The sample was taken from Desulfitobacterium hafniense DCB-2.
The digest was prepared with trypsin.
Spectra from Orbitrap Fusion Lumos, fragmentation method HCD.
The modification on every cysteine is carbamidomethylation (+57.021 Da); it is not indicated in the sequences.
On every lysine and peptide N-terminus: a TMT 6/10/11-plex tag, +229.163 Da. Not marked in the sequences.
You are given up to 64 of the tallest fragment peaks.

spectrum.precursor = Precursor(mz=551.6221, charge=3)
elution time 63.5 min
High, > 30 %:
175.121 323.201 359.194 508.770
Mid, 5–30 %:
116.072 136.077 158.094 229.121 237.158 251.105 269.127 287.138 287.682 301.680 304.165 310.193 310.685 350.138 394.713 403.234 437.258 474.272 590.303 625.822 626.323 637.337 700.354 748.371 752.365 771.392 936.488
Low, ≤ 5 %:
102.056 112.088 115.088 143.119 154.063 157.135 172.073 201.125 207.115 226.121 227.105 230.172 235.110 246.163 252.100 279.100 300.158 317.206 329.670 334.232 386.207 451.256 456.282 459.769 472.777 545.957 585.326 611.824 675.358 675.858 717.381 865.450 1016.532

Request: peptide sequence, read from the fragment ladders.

Precursor m/z = 551.6221, charge = 3+, neutral mass = 1651.844 Da.

y-ion series, C-terminus onward, starting at 19.018 (water plus a proton):
y1 175.121: +156.103 = R
y2 304.165: +129.044 = E
y3 403.234: +99.069 = V
y4 474.272: +71.038 = A
y5 637.337: +163.065 = Y
y6 752.365: +115.028 = D
y7 865.450: +113.085 = L/I
y8 936.488: +71.038 = A
Gap between the last y ion and the whole peptide (MH+): 716.36 = a gap, left open

We read the b series from the N-terminus, starting from a proton (1.007):
b1 317.206: +316.199 = S with the terminal +229.16
b ion 717.381: +400.175 = a gap, left open
b ion 1016.532: +299.151 = tentatively L/I + W, order unknown

Partial sequence: S[400.175]ALDYAVER. Leu and Ile weigh the same, so both are written L.

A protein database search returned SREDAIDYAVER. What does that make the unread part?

400.175 Da is RED, whose residues add up to 400.171.
Whole peptide: calculated 1651.837 Da, measured 1651.844.

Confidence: 99%
Marked peaks:
102.056 E immonium
112.088 R-NH3 immonium
136.077 Y immonium
158.094 y1-NH3
175.121 y1
201.125 int. ID-CO
207.115 int. YA-CO
229.121 int. ID
230.172 whole tag
235.110 int. YA
237.158 b2++
251.105 int. DY-CO
279.100 int. DY
287.138 y2-NH3
300.158 int. DAI
301.680 b3++
304.165 y2
317.206 b1
350.138 int. DYA
359.194 b4++
386.207 y3-NH3
394.713 b5++
403.234 y3
451.256 b6++
456.282 b2-NH3
474.272 y4
508.770 b7++
585.326 b3-NH3
590.303 b8++
625.822 b9++
626.323 b9++ 13C
637.337 y5
675.358 b10++
675.858 b10++ 13C
700.354 b4-NH3
717.381 b4
752.365 y6
771.392 b5-NH3
865.450 y7
936.488 y8
1016.532 b7